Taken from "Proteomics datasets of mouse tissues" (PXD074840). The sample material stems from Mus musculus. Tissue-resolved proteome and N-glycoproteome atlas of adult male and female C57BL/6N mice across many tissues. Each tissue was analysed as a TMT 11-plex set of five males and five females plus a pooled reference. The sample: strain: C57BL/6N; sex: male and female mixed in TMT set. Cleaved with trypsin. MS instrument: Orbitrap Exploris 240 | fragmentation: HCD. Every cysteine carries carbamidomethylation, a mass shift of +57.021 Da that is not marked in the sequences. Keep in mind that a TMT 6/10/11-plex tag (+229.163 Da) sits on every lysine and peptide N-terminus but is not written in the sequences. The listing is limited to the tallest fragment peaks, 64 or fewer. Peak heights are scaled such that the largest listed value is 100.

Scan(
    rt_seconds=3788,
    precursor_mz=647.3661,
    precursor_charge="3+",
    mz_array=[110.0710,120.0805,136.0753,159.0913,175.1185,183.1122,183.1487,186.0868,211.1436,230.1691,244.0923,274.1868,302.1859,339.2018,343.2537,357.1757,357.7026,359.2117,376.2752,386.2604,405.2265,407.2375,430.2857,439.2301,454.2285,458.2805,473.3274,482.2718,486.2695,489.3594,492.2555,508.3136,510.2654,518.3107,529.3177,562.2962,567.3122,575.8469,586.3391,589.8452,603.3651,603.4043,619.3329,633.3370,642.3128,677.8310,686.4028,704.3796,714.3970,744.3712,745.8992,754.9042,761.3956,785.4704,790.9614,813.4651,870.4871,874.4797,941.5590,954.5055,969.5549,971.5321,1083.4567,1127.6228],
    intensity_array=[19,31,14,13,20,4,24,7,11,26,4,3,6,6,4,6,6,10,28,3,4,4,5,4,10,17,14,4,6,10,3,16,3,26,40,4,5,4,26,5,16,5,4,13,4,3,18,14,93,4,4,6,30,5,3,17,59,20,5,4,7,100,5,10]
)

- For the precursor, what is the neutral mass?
  1939.076 Da; that is (m/z − 1.00728) times 3.

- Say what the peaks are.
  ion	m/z
y(1) +R	175.1185
y(2) +V	274.1868
y(3) +M	405.2265
y(4) +L	518.3107
y(5) +D	633.3370
y(6) +Q	761.3956
y(7) +L	874.4797
y(8) +P	971.5321
y(8)^2+	486.2695
y(10) +GV	1127.6228
b(1) +E	359.2117
b(2) +V	458.2805
b(3) +A	529.3177
b(4) +G	586.3391
b(5) +Q	714.3970
b(6) +V	813.4651
b(7) +G	870.4871
b(8) +V	969.5549
y(6)-NH3	744.3712
y(8)-NH3	954.5055
a(2)	430.2857
a(5)	686.4028
a(6)	785.4704
a(8)	941.5590
internal-PL-CO	183.1487
internal-GQ	186.0868
internal-PL	211.1436
internal-QD	244.0923
internal-PLQ	339.2018
internal-LQD	357.1757
internal-PLQD	454.2285
internal-PLQDL	567.3122
intact tag	230.1691

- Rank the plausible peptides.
  1. EVAGQVGVPLQDLMVR (99%)